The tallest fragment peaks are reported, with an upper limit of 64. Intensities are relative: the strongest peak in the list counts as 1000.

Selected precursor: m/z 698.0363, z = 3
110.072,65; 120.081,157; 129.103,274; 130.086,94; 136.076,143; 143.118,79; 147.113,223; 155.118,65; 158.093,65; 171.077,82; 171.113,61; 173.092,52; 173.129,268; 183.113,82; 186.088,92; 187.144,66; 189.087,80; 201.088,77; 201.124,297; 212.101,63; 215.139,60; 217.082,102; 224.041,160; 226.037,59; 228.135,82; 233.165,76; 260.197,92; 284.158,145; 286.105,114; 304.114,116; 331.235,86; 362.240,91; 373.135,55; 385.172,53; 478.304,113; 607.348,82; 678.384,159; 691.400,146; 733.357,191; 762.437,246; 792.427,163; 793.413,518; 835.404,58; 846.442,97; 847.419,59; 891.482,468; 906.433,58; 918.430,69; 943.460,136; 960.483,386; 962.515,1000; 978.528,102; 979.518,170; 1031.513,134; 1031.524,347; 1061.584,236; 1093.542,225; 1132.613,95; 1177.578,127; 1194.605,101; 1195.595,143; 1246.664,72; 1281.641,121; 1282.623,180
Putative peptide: M[+15.9949]NKTELINAVAEASELSKK, 0.99
Modified residues: oxidation on M1
Molecular formula: C88H154N24O32S
Calculated mass: 2091.0882 Da
Precursor mass error: -0.5 ppm
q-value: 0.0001
Protein's organism: Bacillus subtilis
Order not shown by the fragments: M1-L6, S14-L16, S17-K18
Ion assignments:
110.072,65 = unknown; 120.081,157 = unknown; 129.103,274 = y1-H2O; 130.086,94 = y1-NH3; 136.076,143 = unknown; 143.118,79 = internal-AV-CO; 147.113,223 = y1; 155.118,65 = unknown; 158.093,65 = internal-NA-CO; 171.077,82 = unknown; 171.113,61 = internal-AV; 173.092,52 = internal-AE-CO; 173.129,268 = internal-LS-CO; 183.113,82 = internal-LS-H2O; 186.088,92 = internal-NA; 187.144,66 = unknown; 189.087,80 = internal-SE-CO; 201.088,77 = internal-AE; 201.124,297 = internal-LS; 212.101,63 = unknown; 215.139,60 = unknown; 217.082,102 = internal-SE; 224.041,160 = unknown; 226.037,59 = unknown; 228.135,82 = internal-IN; 233.165,76 = unknown; 260.197,92 = unknown; 284.158,145 = unknown; 286.105,114 = unknown; 304.114,116 = unknown; 331.235,86 = unknown; 362.240,91 = y3; 373.135,55 = unknown; 385.172,53 = unknown; 478.304,113 = unknown; 607.348,82 = unknown; 678.384,159 = unknown; 691.400,146 = y6; 733.357,191 = b6; 762.437,246 = y7; 792.427,163 = unknown; 793.413,518 = unknown; 835.404,58 = unknown; 846.442,97 = b7; 847.419,59 = unknown; 891.482,468 = y8; 906.433,58 = unknown; 918.430,69 = unknown; 943.460,136 = b8-NH3; 960.483,386 = b8; 962.515,1000 = y9; 978.528,102 = unknown; 979.518,170 = unknown; 1031.513,134 = unknown; 1031.524,347 = b9; 1061.584,236 = y10; 1093.542,225 = unknown; 1132.613,95 = y11; 1177.578,127 = unknown; 1194.605,101 = unknown; 1195.595,143 = unknown; 1246.664,72 = y12; 1281.641,121 = unknown; 1282.623,180 = unknown

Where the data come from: The sample material stems from Bacillus subtilis subsp. subtilis str. 168. Experimental condition: strain: 168. Enzyme: trypsin. Run on Q Exactive.